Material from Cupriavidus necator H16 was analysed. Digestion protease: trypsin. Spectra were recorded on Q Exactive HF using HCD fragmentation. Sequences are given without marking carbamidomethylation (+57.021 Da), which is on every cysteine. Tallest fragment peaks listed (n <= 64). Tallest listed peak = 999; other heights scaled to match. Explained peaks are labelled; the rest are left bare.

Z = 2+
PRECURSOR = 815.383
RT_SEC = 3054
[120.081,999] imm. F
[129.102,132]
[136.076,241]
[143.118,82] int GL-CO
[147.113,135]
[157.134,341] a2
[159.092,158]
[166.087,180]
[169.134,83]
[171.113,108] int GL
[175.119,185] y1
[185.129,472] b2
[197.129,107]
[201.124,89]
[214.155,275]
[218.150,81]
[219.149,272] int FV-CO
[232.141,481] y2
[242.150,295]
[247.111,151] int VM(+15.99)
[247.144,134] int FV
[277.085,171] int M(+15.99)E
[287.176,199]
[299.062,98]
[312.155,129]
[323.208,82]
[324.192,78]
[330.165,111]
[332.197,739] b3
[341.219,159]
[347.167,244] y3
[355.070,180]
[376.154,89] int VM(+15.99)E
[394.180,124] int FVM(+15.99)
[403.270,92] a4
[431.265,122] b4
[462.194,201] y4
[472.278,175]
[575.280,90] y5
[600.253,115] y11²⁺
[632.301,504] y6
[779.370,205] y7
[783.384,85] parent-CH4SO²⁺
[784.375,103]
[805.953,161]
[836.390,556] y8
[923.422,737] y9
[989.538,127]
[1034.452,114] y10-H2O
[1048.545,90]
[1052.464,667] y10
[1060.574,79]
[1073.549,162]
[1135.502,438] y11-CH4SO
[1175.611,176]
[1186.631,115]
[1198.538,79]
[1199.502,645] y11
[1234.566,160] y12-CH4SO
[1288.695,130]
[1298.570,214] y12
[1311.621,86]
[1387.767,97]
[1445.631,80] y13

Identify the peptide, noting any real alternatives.
ALFVM(+15.99)ESGFGLDDGR (confidence 0.99)

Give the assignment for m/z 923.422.
You are looking at y9 at m/z 923.422, which corresponds to the last 9 residues (SGFGLDDGR), charge 1+.

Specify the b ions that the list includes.
b2, b3 and b4.